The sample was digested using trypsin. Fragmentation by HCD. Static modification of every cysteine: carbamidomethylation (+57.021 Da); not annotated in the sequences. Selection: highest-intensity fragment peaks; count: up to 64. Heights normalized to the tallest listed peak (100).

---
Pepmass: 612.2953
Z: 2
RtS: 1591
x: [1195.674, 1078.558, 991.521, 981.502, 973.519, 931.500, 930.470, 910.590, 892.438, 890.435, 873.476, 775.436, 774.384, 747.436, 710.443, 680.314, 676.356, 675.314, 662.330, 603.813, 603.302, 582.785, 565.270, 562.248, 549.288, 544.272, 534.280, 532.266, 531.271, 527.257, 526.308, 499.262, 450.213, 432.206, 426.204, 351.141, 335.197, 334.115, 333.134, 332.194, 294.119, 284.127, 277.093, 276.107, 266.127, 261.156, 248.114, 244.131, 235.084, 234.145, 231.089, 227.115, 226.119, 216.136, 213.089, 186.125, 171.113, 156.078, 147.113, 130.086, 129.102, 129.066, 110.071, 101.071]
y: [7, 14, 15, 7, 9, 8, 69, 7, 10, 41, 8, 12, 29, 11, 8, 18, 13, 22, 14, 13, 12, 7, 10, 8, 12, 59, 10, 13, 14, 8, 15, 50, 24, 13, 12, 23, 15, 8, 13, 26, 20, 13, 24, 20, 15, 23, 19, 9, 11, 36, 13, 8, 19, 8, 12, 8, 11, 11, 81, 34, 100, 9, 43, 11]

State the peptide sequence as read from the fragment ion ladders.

The precursor, m/z 612.2953 with charge state 2+, has neutral mass 1222.576 Da.

Stepping through the y ions from the C-terminus, beginning from water plus a proton (19.018):
y1 147.113: +128.095 = K
y2 261.156: +114.043 = N
y3 332.194: +71.038 = A
y5 544.272: +212.078 = a gap, perhaps D + P
y6 675.314: +131.042 = M
y7 774.384: +99.070 = V
y ion 930.470: +156.086 = a gap, perhaps R, or G + V
Subtract the last y ion from the whole peptide (MH+): 293.11 = a stretch that the mass alone does not identify

b-ion ladder, read starting at the N-terminus, from a single proton (1.007):
b ion 294.119: +293.112 = a stretch that the mass alone does not identify
b ion 351.141: +57.022 = G
b ion 450.213: +99.072 = V
b ion 680.314: +230.101 = a gap, perhaps E + T, or M + V

Partial sequence: [gap 293.112]GVVM[gap 212.078]ANK.

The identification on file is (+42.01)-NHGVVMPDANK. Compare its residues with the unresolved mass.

(+42.01)-NH accounts for the 293.112 gap (calc. 293.112).
PD accounts for the 212.078 gap (calc. 212.080).
Total: 1222.576 Da calculated, 1222.576 Da from the precursor.

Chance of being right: 99%
Explained peaks: 147.11 = y_1 | 261.16 = y_2 | 332.19 = y_3 | 544.27 = y_5 | 675.31 = y_6 | 774.38 = y_7 | 930.47 = y_9 | 294.12 = b_2 | 351.14 = b_3 | 450.21 = b_4 | 680.31 = b_6 | 129.10 = y_1-H2O | 130.09 = y_1-NH3 | 244.13 = y_2-NH3 | 276.11 = b_2-H2O | 277.09 = b_2-NH3 | 333.13 = b_3-H2O | 334.12 = b_3-NH3 | 531.27 = b_5-H2O | 129.07 = a_1 | 266.13 = a_2 | 213.09 = int. PD | 110.07 = H immonium